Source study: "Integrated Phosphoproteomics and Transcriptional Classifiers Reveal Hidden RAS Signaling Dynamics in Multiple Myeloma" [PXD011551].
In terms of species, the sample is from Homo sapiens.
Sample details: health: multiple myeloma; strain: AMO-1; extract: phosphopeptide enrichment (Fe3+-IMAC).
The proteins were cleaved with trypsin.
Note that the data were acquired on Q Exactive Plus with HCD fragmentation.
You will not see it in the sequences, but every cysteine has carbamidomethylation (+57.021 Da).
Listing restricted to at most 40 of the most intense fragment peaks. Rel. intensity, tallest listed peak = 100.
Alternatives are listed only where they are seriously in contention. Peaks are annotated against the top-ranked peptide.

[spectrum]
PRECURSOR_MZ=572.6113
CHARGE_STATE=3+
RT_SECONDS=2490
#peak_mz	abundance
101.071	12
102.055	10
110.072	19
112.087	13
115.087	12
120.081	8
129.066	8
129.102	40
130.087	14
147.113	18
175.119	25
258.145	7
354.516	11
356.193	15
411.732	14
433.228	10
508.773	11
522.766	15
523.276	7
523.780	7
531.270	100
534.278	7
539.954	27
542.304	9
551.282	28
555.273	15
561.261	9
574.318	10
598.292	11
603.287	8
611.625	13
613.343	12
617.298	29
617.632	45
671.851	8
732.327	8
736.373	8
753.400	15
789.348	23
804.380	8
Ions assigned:
101.07 → imm Q
102.06 → imm E
110.07 → imm H
112.09 → imm R-NH3
120.08 → b2-NH3++
129.10 → y1-H2O+
130.09 → y1-NH3+
147.11 → y1+
258.15 → y2-H2O+
356.19 → y6++
433.23 → y8++
522.77 → b11-H3PO4++
539.95 → prec-H3PO4+++
542.30 → b5+
551.28 → b12-H3PO4++
574.32 → y5+
613.34 → b6+
671.85 → b14-H3PO4++
736.37 → b15-H3PO4++
753.40 → b8-H3PO4+
What it could be:
  RVTQGAAS[Phospho]PGHGIQEK, 0.99
PTMs: phosphorylation on S8
Formula: C68H115N24O26P
Error: -1.8 ppm
Share of listed intensity explained: 45%
Backbone bonds with an ion: 6 of 15
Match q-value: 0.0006
Source protein: Sp110 nuclear body protein (SP110, Q9HB58)
Species: Homo sapiens
Observed mass: 1714.812 Da
Residues the ladder does not order: R1-G5, A7-S8, P9-G10, G12-E15